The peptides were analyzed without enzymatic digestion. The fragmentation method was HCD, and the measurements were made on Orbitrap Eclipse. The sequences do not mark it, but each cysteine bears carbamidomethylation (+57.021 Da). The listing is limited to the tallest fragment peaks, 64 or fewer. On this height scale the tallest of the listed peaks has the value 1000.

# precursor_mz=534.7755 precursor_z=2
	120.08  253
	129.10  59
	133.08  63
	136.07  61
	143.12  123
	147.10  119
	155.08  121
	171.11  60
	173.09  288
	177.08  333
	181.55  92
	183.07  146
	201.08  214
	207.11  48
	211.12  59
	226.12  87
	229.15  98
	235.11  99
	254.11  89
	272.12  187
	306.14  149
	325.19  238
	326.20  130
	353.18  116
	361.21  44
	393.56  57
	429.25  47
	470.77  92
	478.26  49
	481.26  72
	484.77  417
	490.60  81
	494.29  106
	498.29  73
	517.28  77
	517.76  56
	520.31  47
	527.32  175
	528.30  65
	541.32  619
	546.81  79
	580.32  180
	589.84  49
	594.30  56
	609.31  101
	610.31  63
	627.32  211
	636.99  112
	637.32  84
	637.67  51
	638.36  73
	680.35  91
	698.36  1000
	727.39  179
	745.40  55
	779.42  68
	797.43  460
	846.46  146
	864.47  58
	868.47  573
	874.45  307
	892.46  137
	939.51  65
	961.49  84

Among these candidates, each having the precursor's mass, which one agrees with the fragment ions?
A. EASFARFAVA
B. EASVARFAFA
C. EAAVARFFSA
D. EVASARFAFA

C.

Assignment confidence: 99%
Fragment matches: 120.08 -> imm(F), 143.12 -> internal AV-CO, 171.11 -> internal AV, 173.09 -> a2+, 177.08 -> y2+, 183.07 -> b2-H2O+, 201.08 -> b2+, 207.11 -> internal FS-CO, 235.11 -> internal FS, 254.11 -> b3-H2O+, 272.12 -> b3+, 306.14 -> y3-H2O+, 353.18 -> b4-H2O+, 580.32 -> b6-H2O+, 609.31 -> y5-H2O+, 627.32 -> y5+, 680.35 -> y6-H2O+, 698.36 -> y6+, 727.39 -> b7-H2O+, 745.40 -> b7+, 779.42 -> y7-H2O+, 797.43 -> y7+, 864.47 -> a8+, 868.47 -> y8+, 874.45 -> b8-H2O+, 892.46 -> b8+, 939.51 -> y9+, 961.49 -> b9-H2O+